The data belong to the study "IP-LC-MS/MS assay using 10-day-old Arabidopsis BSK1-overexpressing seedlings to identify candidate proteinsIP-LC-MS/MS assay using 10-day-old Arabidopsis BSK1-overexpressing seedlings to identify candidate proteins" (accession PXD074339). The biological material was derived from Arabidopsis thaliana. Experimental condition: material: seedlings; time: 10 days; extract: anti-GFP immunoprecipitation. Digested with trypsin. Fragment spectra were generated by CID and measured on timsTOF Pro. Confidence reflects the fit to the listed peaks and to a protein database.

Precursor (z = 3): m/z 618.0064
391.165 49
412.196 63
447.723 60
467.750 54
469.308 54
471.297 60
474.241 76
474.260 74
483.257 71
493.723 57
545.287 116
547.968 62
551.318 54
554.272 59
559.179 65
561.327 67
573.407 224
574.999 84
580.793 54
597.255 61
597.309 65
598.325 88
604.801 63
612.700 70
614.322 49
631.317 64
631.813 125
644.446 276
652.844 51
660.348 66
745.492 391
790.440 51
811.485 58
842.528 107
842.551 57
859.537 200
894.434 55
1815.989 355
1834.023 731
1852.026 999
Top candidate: ETKKEYDVNTAISLLK [90%]
Modified residues: none | Precursor mass error: -0.8 ppm | Share of listed intensity explained: 52% | Bonds covered: 7 of 15 | Precursor neutral mass: 1850.997 Da | Residues whose order the peaks leave open: K3-D7, I12-K16
Assignments: parent at 1852.026, y7 at 745.492, y6 at 644.446, y5 at 573.407, y8 at 859.537, b11-NH3 2+ at 631.813, b5-H2O at 598.325, y15 3+ at 574.999, b11-H2O 2+ at 631.317, b10 2+ at 604.801, b7 2+ at 447.723, y9-NH3 2+ at 471.297, b9 2+ at 554.272, y14 2+ at 811.485, b7 at 894.434